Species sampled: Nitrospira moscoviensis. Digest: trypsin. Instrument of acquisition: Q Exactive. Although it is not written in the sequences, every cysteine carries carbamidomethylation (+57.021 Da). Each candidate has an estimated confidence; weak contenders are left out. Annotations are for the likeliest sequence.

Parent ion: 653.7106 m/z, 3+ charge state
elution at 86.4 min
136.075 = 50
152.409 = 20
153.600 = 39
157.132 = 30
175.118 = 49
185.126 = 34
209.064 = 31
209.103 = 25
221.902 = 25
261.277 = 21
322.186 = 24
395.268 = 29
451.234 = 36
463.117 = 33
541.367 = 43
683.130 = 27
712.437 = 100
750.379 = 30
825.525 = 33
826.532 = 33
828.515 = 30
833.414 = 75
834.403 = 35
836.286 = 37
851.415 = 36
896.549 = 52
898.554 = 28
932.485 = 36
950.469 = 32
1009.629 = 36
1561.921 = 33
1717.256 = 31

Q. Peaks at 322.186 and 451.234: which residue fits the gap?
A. The two peaks differ by 129.048; this matches glutamate (E), residue mass 129.043.

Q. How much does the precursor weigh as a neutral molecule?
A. By the relation M = (m/z − 1.00728) × 3, M is 1958.110 Da.

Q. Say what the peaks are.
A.
  541.367 y5+
  712.437 y7+
  825.525 y8+
  896.549 y9+
  1009.629 y10+
  209.103 b2+
  322.186 b3+
  451.234 b4+
  750.379 b7+
  851.415 b8+
  833.414 b8-H2O+
  932.485 b9-H2O+
  157.132 int. IA-CO
  185.126 int. IA
  826.532 y8+ M+1

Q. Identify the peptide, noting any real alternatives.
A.
1) AHLEIGETVIAIGNPLALK - 99%

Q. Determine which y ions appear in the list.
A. y5, y7, y8, y9 and y10.

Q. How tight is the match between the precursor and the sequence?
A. Calc. m/z 653.7140, error -5.1 ppm.